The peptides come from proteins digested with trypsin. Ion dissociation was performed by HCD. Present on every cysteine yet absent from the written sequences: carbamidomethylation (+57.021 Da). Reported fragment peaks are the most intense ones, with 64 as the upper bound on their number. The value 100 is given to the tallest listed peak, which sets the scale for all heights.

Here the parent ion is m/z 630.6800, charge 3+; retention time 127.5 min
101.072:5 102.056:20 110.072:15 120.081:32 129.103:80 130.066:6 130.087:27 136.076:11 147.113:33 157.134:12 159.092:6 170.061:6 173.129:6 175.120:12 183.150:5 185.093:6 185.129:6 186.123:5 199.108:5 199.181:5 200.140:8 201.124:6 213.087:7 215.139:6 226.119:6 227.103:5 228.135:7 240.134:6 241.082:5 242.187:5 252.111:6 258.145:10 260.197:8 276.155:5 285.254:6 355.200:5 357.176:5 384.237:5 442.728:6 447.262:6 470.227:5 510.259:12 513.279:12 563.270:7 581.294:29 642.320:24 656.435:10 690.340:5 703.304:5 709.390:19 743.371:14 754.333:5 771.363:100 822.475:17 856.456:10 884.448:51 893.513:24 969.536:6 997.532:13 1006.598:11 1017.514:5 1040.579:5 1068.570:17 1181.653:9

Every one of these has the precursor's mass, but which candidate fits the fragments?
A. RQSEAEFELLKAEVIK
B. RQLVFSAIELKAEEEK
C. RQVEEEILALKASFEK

Answer: C
b and y ions that find a matching peak: 2 for A, 2 for B and 19 for C.

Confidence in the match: confident, 99%
Fragment ions: {"immonium Q": 101.072, "immonium E": 102.056, "immonium F": 120.081, "y_1-H2O": 129.103, "y_2-NH3^2": 130.066, "y_1-NH3": 130.087, "y_1": 147.113, "LA-CO internal": 157.134, "LA internal": 185.129, "KA internal": 200.140, "QV internal": 228.135, "LK internal": 242.187, "y_2-H2O": 258.145, "y_2": 276.155, "y_6^2": 355.200, "QVE internal": 357.176, "b_3": 384.237, "b_7^2": 442.728, "y_8^2": 447.262, "y_4": 510.259, "b_4": 513.279, "y_5": 581.294, "b_5": 642.320, "y_6": 709.390, "a_6": 743.371, "b_6-NH3": 754.333, "b_6": 771.363, "y_7": 822.475, "a_7": 856.456, "b_7": 884.448, "y_8": 893.513, "a_8": 969.536, "b_8": 997.532, "y_9": 1006.598, "a_9": 1040.579, "b_9": 1068.570, "b_10": 1181.653}